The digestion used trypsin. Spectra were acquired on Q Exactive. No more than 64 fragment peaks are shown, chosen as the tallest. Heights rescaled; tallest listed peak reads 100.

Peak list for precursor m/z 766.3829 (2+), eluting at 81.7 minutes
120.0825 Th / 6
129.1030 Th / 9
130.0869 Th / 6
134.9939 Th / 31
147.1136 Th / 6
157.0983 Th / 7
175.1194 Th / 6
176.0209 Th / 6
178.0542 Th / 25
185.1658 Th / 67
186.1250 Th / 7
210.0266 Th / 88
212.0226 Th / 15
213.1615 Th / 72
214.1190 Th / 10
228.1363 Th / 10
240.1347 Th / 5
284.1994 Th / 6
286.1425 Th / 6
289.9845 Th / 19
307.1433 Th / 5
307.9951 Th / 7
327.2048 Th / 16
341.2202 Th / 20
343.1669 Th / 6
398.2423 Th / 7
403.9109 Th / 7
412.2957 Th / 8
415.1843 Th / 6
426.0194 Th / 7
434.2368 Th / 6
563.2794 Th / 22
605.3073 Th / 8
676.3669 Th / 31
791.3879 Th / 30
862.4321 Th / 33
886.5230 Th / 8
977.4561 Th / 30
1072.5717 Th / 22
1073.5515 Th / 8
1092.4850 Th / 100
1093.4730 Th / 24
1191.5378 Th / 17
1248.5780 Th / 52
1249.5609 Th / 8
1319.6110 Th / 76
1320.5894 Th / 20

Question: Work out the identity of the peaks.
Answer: 175.12 -> y1 +R; 434.24 -> y4 +SAT; 563.28 -> y5 +E; 676.37 -> y6 +I; 791.39 -> y7 +D; 862.43 -> y8 +A; 977.46 -> y9 +D; 1092.49 -> y10 +D; 1191.54 -> y11 +V; 1248.58 -> y12 +G; 1319.61 -> y13 +A; 213.16 -> b2 +VL; 284.20 -> b3 +A; 341.22 -> b4 +G; 185.17 -> a2; 129.10 -> internal GV-CO; 157.10 -> internal GV; 228.14 -> internal AGV; 415.18 -> internal DADI

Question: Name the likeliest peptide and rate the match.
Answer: VLAGVDDADIESATR (confidence 0.99)

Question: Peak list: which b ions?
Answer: b2, b3 and b4.

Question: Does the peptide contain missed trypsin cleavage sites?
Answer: No.

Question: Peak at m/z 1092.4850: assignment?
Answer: m/z 1092.4850 is labelled y10, which refers to the last 10 residues (DDADIESATR), charge 1+.

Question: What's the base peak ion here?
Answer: The peak at m/z 1092.4850 is y10: the last 10 residues (DDADIESATR), charge 1+.